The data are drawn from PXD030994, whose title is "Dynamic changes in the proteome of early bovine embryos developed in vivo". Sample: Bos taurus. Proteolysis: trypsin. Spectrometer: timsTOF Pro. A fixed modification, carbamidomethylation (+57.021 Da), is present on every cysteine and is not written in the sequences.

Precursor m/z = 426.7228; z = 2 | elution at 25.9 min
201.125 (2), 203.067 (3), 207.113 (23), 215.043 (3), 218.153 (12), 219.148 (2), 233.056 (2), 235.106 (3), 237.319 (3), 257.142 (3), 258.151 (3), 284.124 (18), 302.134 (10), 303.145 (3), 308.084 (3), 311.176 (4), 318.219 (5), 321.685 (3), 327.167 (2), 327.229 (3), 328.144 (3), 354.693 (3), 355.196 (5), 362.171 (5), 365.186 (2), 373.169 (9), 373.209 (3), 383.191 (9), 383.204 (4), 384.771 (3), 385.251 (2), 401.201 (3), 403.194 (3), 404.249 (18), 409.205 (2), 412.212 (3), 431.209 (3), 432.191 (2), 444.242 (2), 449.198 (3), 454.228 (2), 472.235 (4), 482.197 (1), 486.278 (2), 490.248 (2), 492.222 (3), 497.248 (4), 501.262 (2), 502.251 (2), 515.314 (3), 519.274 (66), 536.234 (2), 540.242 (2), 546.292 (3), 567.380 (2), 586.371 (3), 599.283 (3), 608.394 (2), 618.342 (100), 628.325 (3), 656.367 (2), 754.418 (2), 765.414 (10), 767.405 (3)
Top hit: SFVDSVAK
How sure: 99%
PTMs: none
Elemental formula: C38H61N9O13
Intensity explained: 70%
Source protein: Zona pellucida sperm-binding protein 4 (ZP4, Q9BH11)
Protein's organism: Bos taurus
Measured neutral mass: 851.431 Da
Specificity: one end was not made by the enzyme
Fragment matches: 201.125: y2-17, 203.067: int(DS), 207.113: a2, 218.153: y2, 235.106: b2, 284.124: int(VDS-18), 302.134: int(VDS), 362.171: int(FVD), 373.169: int(DSVA), 383.204: y7^2, 401.201: int(VDSV), 404.249: y4, 449.198: b4, 501.262: y5-18, 502.251: y5-17, 519.274: y5, 536.234: b5, 618.342: y6, 765.414: y7